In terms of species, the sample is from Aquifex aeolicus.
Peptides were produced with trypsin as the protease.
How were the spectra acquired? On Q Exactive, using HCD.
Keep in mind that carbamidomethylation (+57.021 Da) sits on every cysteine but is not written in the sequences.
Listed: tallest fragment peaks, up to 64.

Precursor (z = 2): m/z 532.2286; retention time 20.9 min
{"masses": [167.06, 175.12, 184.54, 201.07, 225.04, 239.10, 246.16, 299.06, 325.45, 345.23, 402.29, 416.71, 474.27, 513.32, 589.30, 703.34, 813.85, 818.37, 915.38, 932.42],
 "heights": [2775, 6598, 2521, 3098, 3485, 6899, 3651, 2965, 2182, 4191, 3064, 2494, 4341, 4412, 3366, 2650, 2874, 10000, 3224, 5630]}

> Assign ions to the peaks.
175.12 y1, 246.16 y2, 345.23 y3, 474.27 y4, 589.30 y5, 703.34 y6, 818.37 y7, 932.42 y8, 915.38 y8-NH3

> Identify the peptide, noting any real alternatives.
MNDNDEVAR
ID confidence: 0.99